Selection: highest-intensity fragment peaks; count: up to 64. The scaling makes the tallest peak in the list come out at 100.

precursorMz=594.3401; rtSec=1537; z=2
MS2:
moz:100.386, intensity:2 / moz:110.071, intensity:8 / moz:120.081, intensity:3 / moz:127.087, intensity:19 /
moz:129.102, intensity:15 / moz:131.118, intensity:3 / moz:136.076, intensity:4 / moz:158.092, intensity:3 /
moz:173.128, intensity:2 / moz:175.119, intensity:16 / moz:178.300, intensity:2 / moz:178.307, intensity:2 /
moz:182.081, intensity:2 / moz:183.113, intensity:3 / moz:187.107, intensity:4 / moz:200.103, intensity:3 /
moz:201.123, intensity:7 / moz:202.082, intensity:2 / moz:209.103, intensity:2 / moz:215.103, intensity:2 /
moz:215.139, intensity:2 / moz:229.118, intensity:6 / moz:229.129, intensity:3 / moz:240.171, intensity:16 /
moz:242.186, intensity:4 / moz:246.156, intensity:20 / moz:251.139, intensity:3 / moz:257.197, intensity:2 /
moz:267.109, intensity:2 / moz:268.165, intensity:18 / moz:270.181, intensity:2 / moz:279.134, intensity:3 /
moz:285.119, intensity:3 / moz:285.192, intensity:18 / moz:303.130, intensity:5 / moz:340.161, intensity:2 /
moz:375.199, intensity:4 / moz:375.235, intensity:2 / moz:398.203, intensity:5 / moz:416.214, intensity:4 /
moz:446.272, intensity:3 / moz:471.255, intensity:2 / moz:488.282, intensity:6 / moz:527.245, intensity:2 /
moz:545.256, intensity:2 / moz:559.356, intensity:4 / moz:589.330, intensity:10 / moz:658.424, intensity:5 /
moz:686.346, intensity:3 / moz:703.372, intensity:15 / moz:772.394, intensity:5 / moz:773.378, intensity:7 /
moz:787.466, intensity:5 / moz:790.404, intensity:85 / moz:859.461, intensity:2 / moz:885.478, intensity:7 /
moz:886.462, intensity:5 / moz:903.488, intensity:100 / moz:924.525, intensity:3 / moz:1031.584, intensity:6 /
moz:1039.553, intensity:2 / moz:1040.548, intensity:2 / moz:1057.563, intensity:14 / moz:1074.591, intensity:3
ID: IK(+43.01)ISNTLEAR (good, 90%)
Precursor mass error: -1.1 ppm
Intensity explained: 71%
Bonds covered: 9 of 9
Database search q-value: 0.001
Protein match: Uncharacterized protein (O3P69_015884, A0AAW0T7W8)
Location: 191-200
Precursor neutral mass: 1186.666 Da
Labelled peaks: 175.12 is y1, 246.16 is y2, 375.20 is y3, 488.28 is y4, 589.33 is y5, 703.37 is y6, 790.40 is y7, 903.49 is y8, 1074.59 is y9, 285.19 is b2, 158.09 is y1-17, 229.13 is y2-17, 471.26 is y4-17, 686.35 is y6-17, 772.39 is y7-18, 773.38 is y7-17, 885.48 is y8-18, 886.46 is y8-17, 1057.56 is y9-17, 268.17 is b2-17, 257.20 is a2, 173.13 is int IS-28, 183.11 is int IS-18, 201.12 is int IS, 202.08 is int SN, 215.14 is int TL, 285.12 is int SNT-18, 303.13 is int SNT, 416.21 is int ISNT

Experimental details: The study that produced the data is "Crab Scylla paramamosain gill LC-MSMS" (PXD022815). The sample was obtained from Scylla paramamosain. The peptides come from proteins digested with trypsin. Fragmentation was carried out by HCD, with Orbitrap Fusion Lumos as the instrument.